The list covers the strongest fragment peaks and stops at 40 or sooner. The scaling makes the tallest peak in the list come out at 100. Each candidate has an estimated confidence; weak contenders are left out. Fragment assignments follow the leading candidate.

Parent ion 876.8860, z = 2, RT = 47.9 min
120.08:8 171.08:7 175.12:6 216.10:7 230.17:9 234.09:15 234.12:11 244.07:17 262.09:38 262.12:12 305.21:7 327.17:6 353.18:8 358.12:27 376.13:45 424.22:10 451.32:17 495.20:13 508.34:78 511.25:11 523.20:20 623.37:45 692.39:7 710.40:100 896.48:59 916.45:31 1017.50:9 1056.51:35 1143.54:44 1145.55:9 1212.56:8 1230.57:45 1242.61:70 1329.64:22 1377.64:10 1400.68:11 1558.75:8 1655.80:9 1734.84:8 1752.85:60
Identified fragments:
- 451.32: y1 +K[+304.2071]
- 508.34: y2 +G
- 623.37: y3 +D
- 710.40: y4 +S
- 896.48: y5 +W
- 1056.51: y6 +C[+57.0215]
- 1143.54: y7 +S
- 1230.57: y8 +S
- 1377.64: y9 +F
- 262.09: b2 +C[+57.0215]T
- 376.13: b3 +N
- 523.20: b4 +F
- 692.39: y4-18
- 1212.56: y8-18
- 244.07: b2-18
- 358.12: b3-18
- 234.09: a2
- 495.20: a4
- 216.10: internal TN
- 234.12: internal NF-28
- 262.12: internal NF
- 120.08: imm F
- 305.21: whole tag
Sequences that fit:
1) C[+57.0215]TNFSSC[+57.0215]WSDGK[+304.2071] - 0.99
Modified residues: carbamidomethylation on C1, carbamidomethylation on C7 and a TMTpro tag on K12
Elemental formula: C67[13C]7H110N18[15N]2O25S2
Calculated mass: 1751.7568 Da
Bond coverage: 10 of 11
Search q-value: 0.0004
Source protein: Microtubule-actin cross-linking factor 1 (Macf1, D3ZHV2)
Location: 216-227
Stretches of unproven order: C1-T2

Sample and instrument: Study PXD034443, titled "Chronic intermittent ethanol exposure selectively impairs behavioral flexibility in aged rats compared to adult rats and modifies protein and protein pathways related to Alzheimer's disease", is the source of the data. Derived from Rattus norvegicus. The sample: material: hippocampus; time: young adult (8 weeks old at start); tmt mix: ethanol gavage and water gavage rats; fraction: 18. The protease here was trypsin. Source instrument: Q Exactive HF.